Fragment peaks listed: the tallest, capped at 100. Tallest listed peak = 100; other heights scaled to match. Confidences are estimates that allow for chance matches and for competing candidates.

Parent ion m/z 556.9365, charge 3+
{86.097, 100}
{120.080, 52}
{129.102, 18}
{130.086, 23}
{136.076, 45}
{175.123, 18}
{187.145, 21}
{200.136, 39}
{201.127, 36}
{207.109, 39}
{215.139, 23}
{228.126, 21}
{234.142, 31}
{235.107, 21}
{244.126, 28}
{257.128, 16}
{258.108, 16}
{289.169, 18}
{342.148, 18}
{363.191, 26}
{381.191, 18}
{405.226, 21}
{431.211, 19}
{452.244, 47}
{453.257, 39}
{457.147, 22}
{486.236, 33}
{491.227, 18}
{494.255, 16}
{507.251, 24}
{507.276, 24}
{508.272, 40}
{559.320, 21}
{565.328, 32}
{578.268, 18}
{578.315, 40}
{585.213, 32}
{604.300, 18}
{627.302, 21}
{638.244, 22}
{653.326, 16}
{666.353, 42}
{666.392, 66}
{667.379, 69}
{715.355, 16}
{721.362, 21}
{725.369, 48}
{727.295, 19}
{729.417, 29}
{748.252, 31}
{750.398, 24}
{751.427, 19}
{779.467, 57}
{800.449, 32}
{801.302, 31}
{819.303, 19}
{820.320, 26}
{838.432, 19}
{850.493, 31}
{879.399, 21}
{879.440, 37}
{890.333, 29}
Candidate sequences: {"YAGPEDDAAITLAFSK": "strong"}
Formula: C75H113N17O26
Precursor mass error: -9.9 ppm
Intensity explained: 31%
Bonds covered: 6 of 15
Organism: Homo sapiens
Precursor neutral mass: 1667.788 Da
Order not fixed by the main ion series: Y1-A2, G3-A8, I10-T11, A13-F14, S15-K16
Ion assignments: 86.10 is immonium L/I, 120.08 is immonium F, 129.10 is y1-H2O, 130.09 is y1-NH3, 136.08 is immonium Y, 207.11 is a2, 234.14 is y2, 235.11 is b2, 452.24 is y4, 565.33 is y5, 779.47 is y7, 801.30 is b8-H2O, 819.30 is b8, 850.49 is y8, 890.33 is b9

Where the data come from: Origin (species): Homo sapiens. The sample: strain: 201B7 induced pluripotent stem cell line (passage 32); material: cell lysate tryptic digest. enzyme=trypsin. The peptides were measured on TripleTOF 5600.